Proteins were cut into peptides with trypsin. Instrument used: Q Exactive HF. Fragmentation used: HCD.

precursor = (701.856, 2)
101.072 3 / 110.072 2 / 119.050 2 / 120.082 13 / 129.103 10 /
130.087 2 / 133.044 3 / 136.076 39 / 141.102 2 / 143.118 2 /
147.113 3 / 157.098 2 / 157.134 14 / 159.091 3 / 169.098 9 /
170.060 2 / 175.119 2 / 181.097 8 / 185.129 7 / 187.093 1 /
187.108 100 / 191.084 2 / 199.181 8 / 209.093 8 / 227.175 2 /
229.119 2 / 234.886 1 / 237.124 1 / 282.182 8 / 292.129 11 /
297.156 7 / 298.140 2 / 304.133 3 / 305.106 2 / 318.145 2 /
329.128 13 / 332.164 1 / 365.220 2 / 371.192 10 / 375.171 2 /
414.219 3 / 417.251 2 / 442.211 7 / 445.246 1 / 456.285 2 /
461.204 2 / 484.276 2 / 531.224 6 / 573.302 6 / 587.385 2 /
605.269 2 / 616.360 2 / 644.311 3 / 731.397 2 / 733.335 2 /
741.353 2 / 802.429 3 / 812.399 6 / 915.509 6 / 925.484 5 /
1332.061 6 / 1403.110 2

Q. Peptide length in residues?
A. Length: 13 residues.

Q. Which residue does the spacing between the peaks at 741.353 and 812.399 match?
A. The interval measures 71.046 and matches alanine (A), residue mass 71.037.

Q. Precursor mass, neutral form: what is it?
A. 1401.697 Da, calculated as (m/z − 1.00728) × 2.

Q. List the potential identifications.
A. AIEGLC(cam)PAIYQPA
Confidence: very strong
Alternatives: none found

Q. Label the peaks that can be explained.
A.
- y2, 187.11
- b2, 185.13
- b4, 371.19
- b5, 484.28
- b6, 644.31
- b7, 741.35
- b8, 812.40
- b9, 925.48
- y2-H2O, 169.10
- y3-H2O, 297.16
- y3-NH3, 298.14
- y4-NH3, 461.20
- a2, 157.13
- a5, 456.29
- int. PAI, 282.18
- int. YQ, 292.13
- int. C(cam)PA, 329.13
- int. LC(cam)PA, 442.21
- int. PAIY, 445.25
- int. PAIYQ, 573.30
- immonium Q, 101.07
- immonium C(cam), 133.04
- immonium Y, 136.08

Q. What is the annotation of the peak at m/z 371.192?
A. Assignment for m/z 371.192: b4, i.e. the first 4 residues (AIEG), charge 1+.

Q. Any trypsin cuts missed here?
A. No, none.

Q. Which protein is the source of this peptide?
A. Carboxylic ester hydrolase (SMACR_04696, A0A8S8ZTG2), residues 582 to 594.

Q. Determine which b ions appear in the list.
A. b2, b4, b5, b6, b7, b8 and b9.